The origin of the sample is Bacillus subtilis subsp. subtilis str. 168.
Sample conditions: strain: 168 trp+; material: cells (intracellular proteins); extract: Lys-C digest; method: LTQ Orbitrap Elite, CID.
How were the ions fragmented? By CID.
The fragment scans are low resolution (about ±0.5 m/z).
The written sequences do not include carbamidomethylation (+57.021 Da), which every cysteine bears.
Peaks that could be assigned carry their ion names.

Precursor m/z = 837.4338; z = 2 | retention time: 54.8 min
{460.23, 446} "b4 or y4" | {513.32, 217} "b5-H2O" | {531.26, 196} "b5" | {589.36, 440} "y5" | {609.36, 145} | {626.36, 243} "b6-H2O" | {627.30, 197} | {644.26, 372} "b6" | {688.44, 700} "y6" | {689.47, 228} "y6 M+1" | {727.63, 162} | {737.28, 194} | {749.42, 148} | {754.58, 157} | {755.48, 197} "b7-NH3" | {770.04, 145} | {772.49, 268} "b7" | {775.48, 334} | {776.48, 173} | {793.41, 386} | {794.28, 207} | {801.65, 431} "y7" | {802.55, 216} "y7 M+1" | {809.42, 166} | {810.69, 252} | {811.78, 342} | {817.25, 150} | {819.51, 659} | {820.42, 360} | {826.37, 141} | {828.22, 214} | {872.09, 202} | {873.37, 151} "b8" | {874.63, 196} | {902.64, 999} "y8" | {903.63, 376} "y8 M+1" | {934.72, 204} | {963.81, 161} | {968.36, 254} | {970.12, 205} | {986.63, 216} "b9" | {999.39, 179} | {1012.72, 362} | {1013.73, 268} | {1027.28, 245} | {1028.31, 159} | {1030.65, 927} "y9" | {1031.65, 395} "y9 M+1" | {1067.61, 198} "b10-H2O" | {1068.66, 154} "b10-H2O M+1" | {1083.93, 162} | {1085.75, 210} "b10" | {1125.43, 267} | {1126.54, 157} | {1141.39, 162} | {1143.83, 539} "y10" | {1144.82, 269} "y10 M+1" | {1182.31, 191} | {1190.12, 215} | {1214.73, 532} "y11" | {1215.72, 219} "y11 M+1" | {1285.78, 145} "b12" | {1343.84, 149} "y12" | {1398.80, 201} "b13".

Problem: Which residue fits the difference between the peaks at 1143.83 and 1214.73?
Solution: The distance between the peaks is 70.90, which fits the residue mass of alanine (A), 71.04.

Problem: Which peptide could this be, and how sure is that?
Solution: SNEEALQTIVEAIEK
P(correct): 0.99

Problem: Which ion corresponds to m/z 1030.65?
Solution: m/z 1030.65 is y9: the last 9 residues (QTIVEAIEK), charge 1+.

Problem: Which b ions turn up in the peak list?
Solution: b5, b6, b7, b8, b9, b10, b12 and b13.

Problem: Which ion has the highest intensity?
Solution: The signal at m/z 902.64 corresponds to y8, namely the last 8 residues (TIVEAIEK), charge 1+.

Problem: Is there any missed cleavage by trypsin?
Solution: Zero.